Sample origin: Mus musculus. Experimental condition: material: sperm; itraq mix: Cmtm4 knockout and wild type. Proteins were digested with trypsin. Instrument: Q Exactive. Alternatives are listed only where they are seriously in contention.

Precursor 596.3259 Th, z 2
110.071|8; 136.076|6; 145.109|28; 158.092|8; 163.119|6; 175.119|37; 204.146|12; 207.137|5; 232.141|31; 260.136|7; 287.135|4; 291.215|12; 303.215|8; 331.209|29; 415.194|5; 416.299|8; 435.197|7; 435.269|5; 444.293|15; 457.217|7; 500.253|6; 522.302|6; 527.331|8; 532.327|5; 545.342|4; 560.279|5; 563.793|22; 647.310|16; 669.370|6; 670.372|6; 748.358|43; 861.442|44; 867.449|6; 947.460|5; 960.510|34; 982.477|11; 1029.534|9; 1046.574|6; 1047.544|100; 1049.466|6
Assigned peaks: y1 +R at 175.119; y4 +QQE at 560.279; y5 +S at 647.310; y6 +T at 748.358; y7 +L at 861.442; y8 +V at 960.510; b1 +[iTRAQ4plex]-S at 232.141; b2 +V at 331.209; b3 +L at 444.293; b4 +T at 545.342; y1-NH3 at 158.092; y2-NH3 at 287.135; y3-NH3 at 415.194; b4-H2O at 527.331; a1 at 204.146; a2 at 303.215; a3 at 416.299; tag ion at 145.109
Proposed sequence: [iTRAQ4plex]-SVLTSQQER (confidence 99%)
Mods: an iTRAQ 4-plex tag on the N-terminus
Share of listed intensity explained: 57%
Backbone bonds with an ion: 6 of 8
Precursor neutral mass: 1190.637 Da
Order not shown by the fragments: Q6-E8